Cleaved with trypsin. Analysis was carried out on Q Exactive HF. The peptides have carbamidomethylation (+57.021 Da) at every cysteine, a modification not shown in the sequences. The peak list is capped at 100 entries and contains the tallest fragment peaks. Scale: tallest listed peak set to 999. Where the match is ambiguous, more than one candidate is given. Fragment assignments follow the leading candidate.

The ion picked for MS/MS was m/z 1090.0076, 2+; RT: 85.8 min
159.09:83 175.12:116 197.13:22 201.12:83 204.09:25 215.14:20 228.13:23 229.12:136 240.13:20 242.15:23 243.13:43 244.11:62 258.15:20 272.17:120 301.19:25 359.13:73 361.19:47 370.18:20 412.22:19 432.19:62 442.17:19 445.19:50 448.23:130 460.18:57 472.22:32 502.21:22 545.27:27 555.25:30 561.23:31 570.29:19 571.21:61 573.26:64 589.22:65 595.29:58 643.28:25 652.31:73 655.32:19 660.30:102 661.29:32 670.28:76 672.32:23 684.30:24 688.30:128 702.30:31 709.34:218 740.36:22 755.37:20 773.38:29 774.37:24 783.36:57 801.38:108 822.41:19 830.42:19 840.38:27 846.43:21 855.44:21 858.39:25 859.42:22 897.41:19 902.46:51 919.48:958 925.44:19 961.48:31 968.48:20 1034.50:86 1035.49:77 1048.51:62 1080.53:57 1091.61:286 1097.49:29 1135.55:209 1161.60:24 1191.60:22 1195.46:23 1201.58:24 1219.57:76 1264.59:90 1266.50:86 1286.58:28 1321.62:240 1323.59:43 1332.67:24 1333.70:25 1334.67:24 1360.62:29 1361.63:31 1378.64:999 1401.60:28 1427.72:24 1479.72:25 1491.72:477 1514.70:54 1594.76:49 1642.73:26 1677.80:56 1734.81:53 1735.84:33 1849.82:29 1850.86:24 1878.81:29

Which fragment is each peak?
1378.64 y13, 919.48 y8, 1491.72 y14, 1321.62 y12, 709.34 y6, 1135.55 y10, 229.12 b2, 448.23 y3, 688.30 b6, 175.12 y1, 801.38 b7, 660.30 a6, 1264.59 y11, 1034.50 y9, 201.12 a2, 159.09 imm W, 670.28 b6-H2O, 359.13 internal DGW, 652.31 y5, 244.11 internal GW, 595.29 y4, 783.36 b7-H2O, 460.18 internal TDGW, 1677.80 y15, 1734.81 y16, 902.46 y8-NH3, 445.19 b4, 361.19 y2, 472.22 internal DGWL, 1361.63 y13-H2O 13C, 773.38 a7, 1360.62 y13-H2O, 1849.82 y17, 840.38 b8-H2O, 858.39 b8, 228.13 internal LGG, 502.21 b5, 822.41 y7, 897.41 b9-H2O, 925.44 y17²⁺

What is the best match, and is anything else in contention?
* VETDGWLGGETDPLGGFSWR (99%)

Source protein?
GB1/RHD3-type G domain-containing protein (100123659, A0A7M7QWV9), residues 191 to 210.

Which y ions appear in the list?
y1, y2, y3, y4, y5, y6, y7, y8, y9, y10, y11, y12, y13, y14, y15, y16 and y17.

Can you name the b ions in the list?
b2, b4, b5, b6, b7 and b8.

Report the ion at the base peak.
m/z 1378.64: y13, the last 13 residues (GGETDPLGGFSWR), charge 1+.